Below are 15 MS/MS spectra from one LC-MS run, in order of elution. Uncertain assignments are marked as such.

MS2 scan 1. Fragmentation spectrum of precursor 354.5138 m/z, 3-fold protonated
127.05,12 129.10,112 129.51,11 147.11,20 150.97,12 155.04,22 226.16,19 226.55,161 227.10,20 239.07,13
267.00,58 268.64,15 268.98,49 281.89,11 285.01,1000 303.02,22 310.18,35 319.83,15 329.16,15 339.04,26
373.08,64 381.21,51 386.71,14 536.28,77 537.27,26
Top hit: NGEPKPEYK (0.90)
Calculated monoisotopic mass: 1060.5189 Da
Mass error: +0.6 ppm
Matched intensity: 18%
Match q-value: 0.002
Organism: Fervidobacterium pennivorans
Annotation: y1 147.11 | y2 310.18 | y4 536.28 | y4 2+ 268.64 | y6 2+ 381.21 | y1-H2O 129.10 | b2-NH3 155.04

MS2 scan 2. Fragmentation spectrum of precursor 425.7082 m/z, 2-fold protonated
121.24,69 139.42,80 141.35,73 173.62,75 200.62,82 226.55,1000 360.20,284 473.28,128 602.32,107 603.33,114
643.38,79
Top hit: M[+15.9949]TEIGQR (0.99)
Calculated monoisotopic mass: 849.4015 Da
Mass error: +0.5 ppm
Matched intensity: 25%
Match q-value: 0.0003
Organism: Fervidobacterium pennivorans
Annotation: y3 360.20 | y4 473.28 | y5 602.32

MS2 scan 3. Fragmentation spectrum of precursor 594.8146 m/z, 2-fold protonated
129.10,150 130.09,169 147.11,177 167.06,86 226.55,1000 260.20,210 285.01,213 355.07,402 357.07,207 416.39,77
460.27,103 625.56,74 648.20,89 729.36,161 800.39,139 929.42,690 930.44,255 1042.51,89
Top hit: NREISEAELK (0.70) / NRELSEAELK (0.20)
Mass alone cannot separate the I and L versions.
Annotation (top candidate): y1 147.11 | y2 260.20 | y4 460.27 | b6 729.36 | b7 800.39 | b8 929.42 | b9 1042.51 | y1-H2O 129.10 | y1-NH3 130.09

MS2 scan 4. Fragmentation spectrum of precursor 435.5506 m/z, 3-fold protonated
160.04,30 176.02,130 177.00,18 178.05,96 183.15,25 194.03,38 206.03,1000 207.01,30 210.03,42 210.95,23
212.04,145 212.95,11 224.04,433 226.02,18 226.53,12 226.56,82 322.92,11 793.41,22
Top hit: DGEPLPEYKEK (0.60)
Annotation: y6 793.41

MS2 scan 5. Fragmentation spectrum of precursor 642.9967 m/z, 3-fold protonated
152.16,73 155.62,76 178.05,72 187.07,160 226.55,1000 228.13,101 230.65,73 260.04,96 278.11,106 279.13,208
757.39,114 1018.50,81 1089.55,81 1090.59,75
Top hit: GEVQPEVVAAETQEKANK (0.90)
Calculated monoisotopic mass: 1925.9694 Da
Mass error: -0.6 ppm
Matched intensity: 22%
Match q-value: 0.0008
Organism: Fervidobacterium pennivorans
Annotation: y4 2+ 230.65 | y9 1018.50 | y10 1089.55 | y14 2+ 757.39 | b2 187.07

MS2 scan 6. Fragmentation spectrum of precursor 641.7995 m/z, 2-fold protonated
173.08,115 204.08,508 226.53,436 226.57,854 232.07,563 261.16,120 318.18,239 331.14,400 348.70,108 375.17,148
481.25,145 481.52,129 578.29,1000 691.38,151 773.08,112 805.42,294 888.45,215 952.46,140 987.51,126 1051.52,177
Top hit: C[+57.0215]AVM[+15.9949]NLPYGGGK (0.99)
Calculated monoisotopic mass: 1281.5846 Da
Mass error: -0.1 ppm
Matched intensity: 69%
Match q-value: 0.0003
Organism: Fervidobacterium pennivorans
Annotation: y3 261.16 | y4 318.18 | y5 481.25 | y6 578.29 | y7 691.38 | y8 805.42 | y9 952.46 | y10 1051.52 | b2 232.07 | b3 331.14 | y9-CH4SO 888.45 | a2 204.08 | internal-M[+15.9949]NL 375.17

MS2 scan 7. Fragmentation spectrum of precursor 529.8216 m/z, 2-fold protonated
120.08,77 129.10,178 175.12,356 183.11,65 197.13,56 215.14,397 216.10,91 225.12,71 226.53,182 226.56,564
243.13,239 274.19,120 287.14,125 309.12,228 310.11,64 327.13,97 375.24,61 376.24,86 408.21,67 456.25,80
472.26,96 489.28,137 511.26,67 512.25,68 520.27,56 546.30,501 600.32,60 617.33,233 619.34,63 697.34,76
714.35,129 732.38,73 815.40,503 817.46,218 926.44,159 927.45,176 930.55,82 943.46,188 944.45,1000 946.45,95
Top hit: KLTFLPSPR (0.90)
Calculated monoisotopic mass: 1057.6284 Da
Mass error: +0.2 ppm
Matched intensity: 11%
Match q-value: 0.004
Organism: Fervidobacterium pennivorans
Annotation: y1 175.12 | y4 456.25 | y7 817.46 | y8 930.55 | imm F 120.08

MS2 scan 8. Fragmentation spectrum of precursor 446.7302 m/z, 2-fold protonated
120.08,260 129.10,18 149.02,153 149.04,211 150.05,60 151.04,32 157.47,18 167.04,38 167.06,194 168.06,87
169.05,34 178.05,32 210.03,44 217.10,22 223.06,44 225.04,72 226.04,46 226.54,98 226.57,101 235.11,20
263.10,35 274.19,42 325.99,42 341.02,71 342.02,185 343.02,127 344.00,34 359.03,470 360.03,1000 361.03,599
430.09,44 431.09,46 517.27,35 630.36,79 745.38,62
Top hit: FDIQNGAK (0.90)
Calculated monoisotopic mass: 891.4450 Da
Mass error: +0.9 ppm
Matched intensity: 11%
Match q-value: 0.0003
Annotation: y5 517.27 | y6 630.36 | y7 745.38 | b2 263.10 | y1-H2O 129.10 | a2 235.11 | imm F 120.08

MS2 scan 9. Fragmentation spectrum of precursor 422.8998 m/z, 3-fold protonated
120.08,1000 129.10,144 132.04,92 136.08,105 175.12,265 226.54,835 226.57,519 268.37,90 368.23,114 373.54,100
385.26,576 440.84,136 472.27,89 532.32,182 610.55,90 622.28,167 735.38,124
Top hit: DGGKTYIFPIR (0.90)
Calculated monoisotopic mass: 1265.6768 Da
Mass error: +0.6 ppm
Matched intensity: 55%
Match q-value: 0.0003
Annotation: y1 175.12 | y3 385.26 | y4 532.32 | b6 622.28 | b7 735.38 | y3-NH3 368.23 | imm F 120.08 | imm Y 136.08

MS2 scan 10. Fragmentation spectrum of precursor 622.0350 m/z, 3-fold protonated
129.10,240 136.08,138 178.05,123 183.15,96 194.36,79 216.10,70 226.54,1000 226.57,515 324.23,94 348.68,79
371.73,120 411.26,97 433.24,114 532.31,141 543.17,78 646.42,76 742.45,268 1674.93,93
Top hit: KIPLLSPASTNPLVTQGK (0.60)
Annotation: y4 433.24 | y5 532.31 | y7 742.45 | y7 2+ 371.73 | y1-H2O 129.10

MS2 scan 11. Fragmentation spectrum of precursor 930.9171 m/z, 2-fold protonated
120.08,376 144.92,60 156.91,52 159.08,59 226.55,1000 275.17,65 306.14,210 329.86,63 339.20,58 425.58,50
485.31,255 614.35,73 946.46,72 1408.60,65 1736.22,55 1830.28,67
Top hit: TGFFSTNC[+57.0215]GM[+15.9949]QEPLQK (0.90)
Calculated monoisotopic mass: 1859.8182 Da
Mass error: +0.8 ppm
Matched intensity: 48%
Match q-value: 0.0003
Organism: Fervidobacterium pennivorans
Annotation: y2 275.17 | y4 485.31 | y5 614.35 | y8 946.46 | y12 1408.60 | b2 159.08 | b3 306.14 | internal-PLQ 339.20 | imm F 120.08

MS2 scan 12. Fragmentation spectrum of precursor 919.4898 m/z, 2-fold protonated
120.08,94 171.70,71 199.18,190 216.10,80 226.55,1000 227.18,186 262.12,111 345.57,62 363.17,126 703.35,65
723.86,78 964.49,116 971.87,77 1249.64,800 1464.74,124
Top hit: LIFNTPTSGEYEVIVR (0.60)
Annotation: y11 1249.64 | y13 1464.74 | b2 227.18 | y13-H2O 2+ 723.86 | a2 199.18 | internal-NT 216.10 | internal-FN 262.12 | internal-FNT 363.17 | imm F 120.08

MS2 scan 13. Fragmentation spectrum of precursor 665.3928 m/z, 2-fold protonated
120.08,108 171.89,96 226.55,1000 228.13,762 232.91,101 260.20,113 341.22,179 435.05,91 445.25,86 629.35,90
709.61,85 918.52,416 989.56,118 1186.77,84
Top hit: LNIAPYIAVDLK (0.90)
Calculated monoisotopic mass: 1328.7704 Da
Mass error: +0.5 ppm
Matched intensity: 48%
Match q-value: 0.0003
Organism: Fervidobacterium pennivorans
Annotation: y2 260.20 | y8 918.52 | y9 989.56 | b2 228.13 | b3 341.22

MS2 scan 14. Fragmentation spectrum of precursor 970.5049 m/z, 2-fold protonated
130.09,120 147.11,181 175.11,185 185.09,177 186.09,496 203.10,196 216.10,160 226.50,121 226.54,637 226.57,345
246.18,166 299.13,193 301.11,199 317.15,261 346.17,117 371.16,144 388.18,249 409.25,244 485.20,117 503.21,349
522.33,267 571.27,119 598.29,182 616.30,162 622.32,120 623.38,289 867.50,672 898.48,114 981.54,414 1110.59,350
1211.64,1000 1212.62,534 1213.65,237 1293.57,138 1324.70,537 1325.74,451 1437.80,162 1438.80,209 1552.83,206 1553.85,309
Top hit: TTNADLLTENPFTLYVK (0.99)
Calculated monoisotopic mass: 1938.9939 Da
Mass error: +0.7 ppm
Matched intensity: 76%
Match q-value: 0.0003
Organism: Fervidobacterium pennivorans
Annotation: y1 147.11 | y2 246.18 | y3 409.25 | y4 522.33 | y5 623.38 | y7 867.50 | y8 981.54 | y9 1110.59 | y10 1211.64 | y11 1324.70 | y12 1437.80 | y13 1552.83 | b2 203.10 | b3 317.15 | b4 388.18 | b5 503.21 | b6 616.30 | y1-NH3 130.09 | b2-H2O 185.09 | b3-H2O 299.13 | b4-NH3 371.16 | b5-H2O 485.20 | b6-H2O 598.29 | a2 175.11 | internal-NA 186.09 | internal-TN 216.10 | internal-NAD 301.11 | internal-PFT 346.17 | internal-PFTLY 622.32 | y12 isotope 1438.80 | y13 isotope 1553.85

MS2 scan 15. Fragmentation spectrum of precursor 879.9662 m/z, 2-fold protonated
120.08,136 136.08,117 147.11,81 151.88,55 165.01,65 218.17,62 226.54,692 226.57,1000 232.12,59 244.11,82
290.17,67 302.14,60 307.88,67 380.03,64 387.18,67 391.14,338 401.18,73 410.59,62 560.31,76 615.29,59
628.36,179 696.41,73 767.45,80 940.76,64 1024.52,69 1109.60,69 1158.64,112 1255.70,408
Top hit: GWM[+15.9949]LPPGLAFIAINDK (0.90)
Calculated monoisotopic mass: 1757.9175 Da
Mass error: +0.2 ppm
Matched intensity: 33%
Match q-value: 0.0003
Organism: Fervidobacterium pennivorans
Annotation: y1 147.11 | y5 560.31 | y11 1158.64 | y12 1255.70 | y12 2+ 628.36 | b2 244.11 | b3 391.14 | imm F 120.08

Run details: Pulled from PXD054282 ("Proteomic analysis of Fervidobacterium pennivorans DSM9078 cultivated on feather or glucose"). This sample is of Fervidobacterium pennivorans DSM 9078 origin. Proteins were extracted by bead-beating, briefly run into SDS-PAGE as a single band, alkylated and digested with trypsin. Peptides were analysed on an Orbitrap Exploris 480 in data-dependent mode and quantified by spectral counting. Sample details: strain: DSM 9078; genome: CP003260. Protein digestion was performed with trypsin. The data come from Orbitrap Exploris 480.